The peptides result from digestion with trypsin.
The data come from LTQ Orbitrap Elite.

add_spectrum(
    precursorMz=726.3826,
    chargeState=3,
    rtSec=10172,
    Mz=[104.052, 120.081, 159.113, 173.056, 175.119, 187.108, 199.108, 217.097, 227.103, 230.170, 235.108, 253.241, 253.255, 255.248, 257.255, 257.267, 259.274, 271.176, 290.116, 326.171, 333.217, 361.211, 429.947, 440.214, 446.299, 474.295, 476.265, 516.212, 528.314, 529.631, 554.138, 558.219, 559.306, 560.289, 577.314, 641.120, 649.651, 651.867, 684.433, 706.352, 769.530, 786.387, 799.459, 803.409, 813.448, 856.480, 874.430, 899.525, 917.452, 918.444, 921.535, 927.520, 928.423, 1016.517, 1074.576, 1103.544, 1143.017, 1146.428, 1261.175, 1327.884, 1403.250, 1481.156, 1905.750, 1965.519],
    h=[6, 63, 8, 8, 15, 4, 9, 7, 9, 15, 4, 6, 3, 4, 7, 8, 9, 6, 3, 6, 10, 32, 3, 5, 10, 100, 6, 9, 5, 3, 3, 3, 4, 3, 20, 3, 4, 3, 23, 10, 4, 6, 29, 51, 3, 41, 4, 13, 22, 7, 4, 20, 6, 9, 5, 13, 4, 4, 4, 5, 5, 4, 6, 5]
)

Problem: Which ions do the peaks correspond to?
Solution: 175.119: y1 +R; 476.265: y4 +GMI; 577.314: y5 +T; 706.352: y6 +E; 803.409: y7 +P; 917.452: y8 +N; 1016.517: y9 +V; 1103.544: y10 +S; 361.211: b1 +[+229.1629]-M; 474.295: b2 +L; 684.433: b4 +PI; 799.459: b5 +D; 856.480: b6 +G; 927.520: b7 +A; 271.176: y2-NH3; 559.306: y5-H2O; 560.289: y5-NH3; 786.387: y7-NH3; 333.217: a1; 446.299: a2; 899.525: a7; 159.113: int SV-CO; 173.056: int DG; 187.108: int SV; 199.108: int PE-CO; 217.097: int FS-H2O; 227.103: int PE; 235.108: int FS; 290.116: int TGM; 326.171: int PID; 440.214: int VNPE; 516.212: int PETGM; 104.052: immonium M; 120.081: immonium F; 230.170: intact tag

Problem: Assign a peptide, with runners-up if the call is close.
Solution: [+229.1629]-MLPIDGAFSVNPETGMIR
Match confidence: firm
Not ruled out: -

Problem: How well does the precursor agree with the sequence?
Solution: The m/z should be 726.3814 in theory, so the error is +1.7 ppm.

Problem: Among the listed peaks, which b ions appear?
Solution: b1, b2, b4, b5, b6 and b7.

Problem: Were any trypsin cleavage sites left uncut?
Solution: None.